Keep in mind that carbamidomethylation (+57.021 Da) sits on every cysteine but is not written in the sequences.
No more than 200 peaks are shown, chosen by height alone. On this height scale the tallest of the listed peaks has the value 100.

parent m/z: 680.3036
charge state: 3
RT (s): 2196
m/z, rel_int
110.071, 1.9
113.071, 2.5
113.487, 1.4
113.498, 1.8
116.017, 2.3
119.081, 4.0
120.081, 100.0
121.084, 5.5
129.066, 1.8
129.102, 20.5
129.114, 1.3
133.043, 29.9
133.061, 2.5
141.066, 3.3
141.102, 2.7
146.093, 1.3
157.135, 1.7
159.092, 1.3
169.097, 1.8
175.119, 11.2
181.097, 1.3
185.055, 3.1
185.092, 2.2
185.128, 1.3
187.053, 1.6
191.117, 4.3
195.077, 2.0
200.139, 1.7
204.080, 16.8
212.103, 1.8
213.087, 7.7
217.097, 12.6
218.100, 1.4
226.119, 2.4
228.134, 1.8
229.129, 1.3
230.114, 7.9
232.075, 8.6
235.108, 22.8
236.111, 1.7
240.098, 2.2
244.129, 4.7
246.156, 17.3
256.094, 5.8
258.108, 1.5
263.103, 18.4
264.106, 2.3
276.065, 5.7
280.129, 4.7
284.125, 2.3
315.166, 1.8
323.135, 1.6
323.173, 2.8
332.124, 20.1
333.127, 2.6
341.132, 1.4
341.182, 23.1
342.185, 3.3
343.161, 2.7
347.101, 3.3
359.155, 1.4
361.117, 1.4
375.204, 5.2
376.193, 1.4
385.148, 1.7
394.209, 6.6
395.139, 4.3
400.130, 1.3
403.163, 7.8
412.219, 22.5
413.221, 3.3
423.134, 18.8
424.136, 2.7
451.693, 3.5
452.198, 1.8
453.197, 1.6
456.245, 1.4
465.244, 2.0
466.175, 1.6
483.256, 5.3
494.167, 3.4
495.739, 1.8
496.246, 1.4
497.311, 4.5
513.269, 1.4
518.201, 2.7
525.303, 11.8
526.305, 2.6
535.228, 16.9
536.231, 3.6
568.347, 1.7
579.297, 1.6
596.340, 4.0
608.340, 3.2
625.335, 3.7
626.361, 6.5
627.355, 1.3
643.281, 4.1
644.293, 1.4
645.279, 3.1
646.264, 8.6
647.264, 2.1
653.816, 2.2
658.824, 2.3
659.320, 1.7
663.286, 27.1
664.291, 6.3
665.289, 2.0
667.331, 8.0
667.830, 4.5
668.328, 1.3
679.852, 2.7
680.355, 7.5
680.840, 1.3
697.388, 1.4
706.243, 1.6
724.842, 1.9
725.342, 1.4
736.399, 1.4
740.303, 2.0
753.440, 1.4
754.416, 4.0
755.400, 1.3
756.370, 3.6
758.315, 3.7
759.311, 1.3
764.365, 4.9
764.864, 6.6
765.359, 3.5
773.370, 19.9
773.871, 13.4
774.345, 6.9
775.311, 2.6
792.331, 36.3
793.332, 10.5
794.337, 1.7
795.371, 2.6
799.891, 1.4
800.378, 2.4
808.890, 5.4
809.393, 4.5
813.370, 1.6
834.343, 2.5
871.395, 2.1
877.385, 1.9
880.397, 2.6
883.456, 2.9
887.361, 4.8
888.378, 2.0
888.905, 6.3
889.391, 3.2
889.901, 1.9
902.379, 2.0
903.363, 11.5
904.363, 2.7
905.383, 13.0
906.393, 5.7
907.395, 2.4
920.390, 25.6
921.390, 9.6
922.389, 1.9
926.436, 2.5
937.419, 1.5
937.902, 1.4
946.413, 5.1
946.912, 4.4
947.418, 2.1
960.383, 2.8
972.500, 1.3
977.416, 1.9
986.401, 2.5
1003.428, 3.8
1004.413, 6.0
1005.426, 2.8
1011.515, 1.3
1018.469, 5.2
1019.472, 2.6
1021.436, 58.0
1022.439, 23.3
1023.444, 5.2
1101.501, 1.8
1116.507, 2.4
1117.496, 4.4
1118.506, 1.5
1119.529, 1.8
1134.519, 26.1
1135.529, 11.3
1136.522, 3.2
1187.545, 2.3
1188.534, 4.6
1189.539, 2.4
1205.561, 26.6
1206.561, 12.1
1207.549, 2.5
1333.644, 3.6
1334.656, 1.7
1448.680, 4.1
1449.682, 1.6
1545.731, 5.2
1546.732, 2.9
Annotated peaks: 175.119 y(1), 246.156 y(2), 535.228 y(4), 663.286 y(5), 792.331 y(6), 920.390 y(7), 1021.436 y(8), 1134.519 y(9), 1205.561 y(10), 1333.644 y(11), 667.331 y(11)++, 1448.680 y(12), 724.842 y(12)++, 1545.731 y(13), 773.370 y(13)++, 808.890 y(14)++, 888.905 y(15)++, 946.413 y(16)++, 263.103 b(2), 423.134 b(3), 494.167 b(4), 706.243 b(6), 834.343 b(7), 905.383 b(8), 1018.469 b(9), 229.129 y(2)-NH3, 518.201 y(4)-NH3, 645.279 y(5)-H2O, 646.264 y(5)-NH3, 775.311 y(6)-NH3, 902.379 y(7)-H2O, 903.363 y(7)-NH3, 451.693 y(7)-H2O++, 1003.428 y(8)-H2O, 1004.413 y(8)-NH3, 1116.507 y(9)-H2O, 1117.496 y(9)-NH3, 1187.545 y(10)-H2O, 1188.534 y(10)-NH3, 658.824 y(11)-NH3++, 764.365 y(13)-H2O++, 764.864 y(13)-NH3++, 799.891 y(14)-H2O++, 800.378 y(14)-NH3++, 880.397 y(15)-NH3++, 937.419 y(16)-H2O++, 937.902 y(16)-NH3++, 1101.501 b(10)-H2O, 888.378 b(15)-H2O++, 235.108 a(2), 395.139 a(3), 466.175 a(4), 877.385 a(8), 141.102 int AP-CO, 157.135 int AI-CO, 169.097 int AP, 185.092 int PD-CO, 185.128 int AI, 200.139 int KA, 204.080 int CA-CO, 212.103 int TQ-H2O, 213.087 int PD, 230.114 int TQ, 232.075 int CA, 240.098 int QE-H2O, 244.129 int DK, 258.108 int QE, 276.065 int DC, 284.125 int APD, 315.166 int DKA, 341.182 int PDK, 347.101 int DCA, 359.155 int TQE, 361.117 int CEA, 412.219 int APDK, 525.303 int PDKAI, 120.081 imm(F), 129.114 imm(R), 133.043 imm(C(cam)), 121.084 imm(F) 13C, 236.111 a(2) 13C, 264.106 b(2) 13C, 342.185 int PDK 13C, 413.221 int APDK 13C, 424.136 b(3) 13C, 452.198 y(7)-H2O++ 13C, 526.305 int PDKAI 13C, 536.231 y(4) 13C, 647.264 y(5)-NH3 13C, 659.320 y(11)-NH3++ 13C, 664.291 y(5) 13C, 665.289 y(5) 13C2, 667.830 y(11)++ 13C, 668.328 y(11)++ 13C2, 725.342 y(12)++ 13C, 765.359 y(13)-NH3++ 13C, 773.871 y(13)++ 13C, 793.332 y(6) 13C, 794.337 y(6) 13C2, 809.393 y(14)++ 13C, 904.363 y(7)-NH3 13C, 906.393 b(8) 13C, 907.395 b(8) 13C2, 921.390 y(7) 13C, 922.389 y(7) 13C2, 946.912 y(16)++ 13C, 947.418 y(16)++ 13C2, 1019.472 b(9) 13C, 1022.439 y(8) 13C, 1023.444 y(8) 13C2, 1118.506 y(9)-NH3 13C, 1135.529 y(9) 13C, 1189.539 y(10)-NH3 13C, 1206.561 y(10) 13C, 1334.656 y(11) 13C, 1449.682 y(12) 13C, 1546.732 y(13) 13C
Likeliest peptide: FDCAPDKAITQEQCEAR
Confidence: 99%
Molecular formula: C83H131N25O31S2
Calculated mass: 2037.8884 Da
Mass error: +0.3 ppm
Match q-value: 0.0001
Observed mass: 2037.889 Da
Residues the ladder does not order: C14-E15

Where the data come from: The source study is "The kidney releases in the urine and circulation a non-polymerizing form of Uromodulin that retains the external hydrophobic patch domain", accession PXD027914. Origin (species): Homo sapiens. Recorded for this sample: material: urine; method: Orbitrap Exploris 480, FAIMS 3 compensation voltages, 180 min gradient. Proteins were cut into peptides with trypsin. Peptide fragmentation: HCD.